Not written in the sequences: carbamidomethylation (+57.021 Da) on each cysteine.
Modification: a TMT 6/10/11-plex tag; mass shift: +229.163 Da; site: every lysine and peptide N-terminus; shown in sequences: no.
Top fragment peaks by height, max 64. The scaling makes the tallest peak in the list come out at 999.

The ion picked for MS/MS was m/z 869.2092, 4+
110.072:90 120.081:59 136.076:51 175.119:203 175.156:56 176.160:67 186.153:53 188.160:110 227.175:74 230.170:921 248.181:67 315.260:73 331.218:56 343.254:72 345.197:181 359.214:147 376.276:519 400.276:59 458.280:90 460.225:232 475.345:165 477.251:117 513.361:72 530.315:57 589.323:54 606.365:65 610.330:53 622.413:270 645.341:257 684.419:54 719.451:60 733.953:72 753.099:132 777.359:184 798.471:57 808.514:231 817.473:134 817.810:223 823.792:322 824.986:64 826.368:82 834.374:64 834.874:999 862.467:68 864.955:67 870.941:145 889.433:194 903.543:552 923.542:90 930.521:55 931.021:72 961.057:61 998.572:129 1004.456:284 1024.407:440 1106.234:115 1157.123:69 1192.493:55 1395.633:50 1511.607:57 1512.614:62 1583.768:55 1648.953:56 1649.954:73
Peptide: DDW[Dioxidation]SGSDGKDDPIEVSKDSVFVK, 85%
Modifications: dioxidation on W3; Elemental formula: C141[13C]16H245N31[15N]4O52; Calculated monoisotopic mass: 3472.8021 Da; Mass error: +1.6 ppm; Bond coverage: 13 of 22; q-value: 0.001; Source protein: Nuclear pore complex protein Nup133 (Nup133, Q8R0G9); Protein positions: 1080-1102; Taxon: Mus musculus; Precursor neutral mass: 3472.808 Da; Order not fixed by the main ion series: W3-D7, G8-D10, P12-I13, S16-K17, S19-V20
Peak annotations:
834.874	b11^2
230.170	tag ion
903.543	y12^2
376.276	y1
1024.407	b7
1004.456	b14^2
622.413	y3
645.341	int. DGKD
460.225	b2
808.514	y5
817.810	y16^3+i
889.433	b18^3
777.359	b10^2
345.197	b1
475.345	y2
817.473	y16^3
923.542	y6
826.368	b11-17^2
733.953	y9^2
864.955	parent-17^4
961.057	y13^2
120.081	imm F
530.315	int. DGK
798.471	y10^2
684.419	y8^2

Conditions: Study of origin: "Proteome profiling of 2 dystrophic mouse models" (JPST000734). Material from Mus musculus was analysed. Sample conditions: strain: C57BL/6 background; material: tibialis anterior muscle; health: mixed: healthy and Duchenne muscular dystrophy models; multiplexed genotypes: wild type, mdx, mdx52 (3 mice each); fraction: IEF fraction 17. Peptides were produced with trypsin as the protease. Which instrument and fragmentation? Q Exactive and HCD.